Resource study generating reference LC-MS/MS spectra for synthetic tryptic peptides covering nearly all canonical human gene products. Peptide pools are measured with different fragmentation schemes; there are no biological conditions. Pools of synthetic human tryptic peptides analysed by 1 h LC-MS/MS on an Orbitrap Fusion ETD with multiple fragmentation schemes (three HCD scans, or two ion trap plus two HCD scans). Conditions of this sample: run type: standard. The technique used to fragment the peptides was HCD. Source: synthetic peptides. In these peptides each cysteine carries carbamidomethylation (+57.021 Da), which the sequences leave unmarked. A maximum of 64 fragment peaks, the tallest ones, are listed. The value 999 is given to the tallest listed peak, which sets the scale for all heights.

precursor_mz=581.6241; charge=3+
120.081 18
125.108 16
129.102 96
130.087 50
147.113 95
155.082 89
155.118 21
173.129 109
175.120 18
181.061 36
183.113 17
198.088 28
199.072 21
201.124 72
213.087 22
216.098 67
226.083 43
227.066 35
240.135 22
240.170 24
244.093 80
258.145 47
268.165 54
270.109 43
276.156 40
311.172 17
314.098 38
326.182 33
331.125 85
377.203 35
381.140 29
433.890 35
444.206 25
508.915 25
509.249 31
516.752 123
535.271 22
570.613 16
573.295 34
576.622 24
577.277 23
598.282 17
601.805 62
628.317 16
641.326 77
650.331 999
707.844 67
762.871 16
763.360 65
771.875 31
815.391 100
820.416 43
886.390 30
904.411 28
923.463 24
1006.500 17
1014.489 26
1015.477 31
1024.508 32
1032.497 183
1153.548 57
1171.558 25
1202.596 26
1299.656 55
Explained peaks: 147.113 (y(1) +K) | 276.156 (y(2) +E) | 377.203 (y(3) +T) | 535.271 (y(5) +SA) | 820.416 (y(7) +RE) | 1032.497 (y(9) +PD) | 516.752 (y(9)^2+) | 573.295 (y(10)^2+ +L) | 1202.596 (y(11) +G) | 601.805 (y(11)^2+) | 1299.656 (y(12) +P) | 650.331 (y(12)^2+) | 707.844 (y(13)^2+ +D) | 771.875 (y(14)^2+ +Q) | 815.391 (y(15)^2+ +S) | 201.124 (b(2) +LS) | 444.206 (b(4) +QD) | 598.282 (b(6) +PG) | 129.102 (y(1)-18) | 130.087 (y(1)-17) | 258.145 (y(2)-18) | 1014.489 (y(9)-18) | 1015.477 (y(9)-17) | 641.326 (y(12)-18^2+) | 762.871 (y(14)-18^2+) | 763.360 (y(14)-17^2+) | 183.113 (b(2)-18) | 311.172 (b(3)-18) | 173.129 (a(2)) | 155.082 (internal PG) | 198.088 (internal SQ-18) | 213.087 (internal DP) | 216.098 (internal SQ) | 244.093 (internal QD) | 268.165 (internal PGL) | 270.109 (internal DPG) | 331.125 (internal SQD)
Peptide matches:
* LSQDPGLPDRESATEK (confidence 0.99)
Modified residues: none
Monoisotopic mass: 1741.8483 Da
Precursor neutral mass: 1741.850 Da